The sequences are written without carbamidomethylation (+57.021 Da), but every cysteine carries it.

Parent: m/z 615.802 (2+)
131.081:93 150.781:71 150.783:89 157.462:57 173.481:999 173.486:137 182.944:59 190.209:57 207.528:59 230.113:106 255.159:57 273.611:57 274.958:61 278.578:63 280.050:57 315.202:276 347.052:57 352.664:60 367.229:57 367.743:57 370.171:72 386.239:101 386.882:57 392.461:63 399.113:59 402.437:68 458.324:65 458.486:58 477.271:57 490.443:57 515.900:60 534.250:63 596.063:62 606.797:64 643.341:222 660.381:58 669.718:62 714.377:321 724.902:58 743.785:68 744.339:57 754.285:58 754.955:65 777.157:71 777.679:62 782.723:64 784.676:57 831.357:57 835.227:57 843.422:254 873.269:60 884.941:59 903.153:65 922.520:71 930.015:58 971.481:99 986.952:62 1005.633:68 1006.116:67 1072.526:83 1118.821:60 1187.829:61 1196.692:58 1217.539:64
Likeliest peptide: SATQEAGAEAPAK, probability 0.99
PTMs: none
Molecular formula: C50H83N15O21
Theoretical neutral mass: 1229.5888 Da
Share of listed intensity explained: 27%
Species: Chlamydomonas reinhardtii
Stretches of unproven order: S1-A2, G7-E9, P11-K13
Fragment assignments:
y3 315.202
y4 386.239
y7 643.341
y8 714.377
y9 843.422
y10 971.481
y11 1072.526
b4-H2O 370.171
a2 131.081
precursor-H2O^2 606.797

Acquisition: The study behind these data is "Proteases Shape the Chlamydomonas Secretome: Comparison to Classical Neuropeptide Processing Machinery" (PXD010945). This sample is of Chlamydomonas reinhardtii origin. Sample details: material: soluble secretome of mating gametes; extract: SDS-PAGE gel slice, tryptic digest. Proteins were cut into peptides with trypsin. Peptides were fragmented with HCD and the spectra were recorded on Orbitrap Fusion.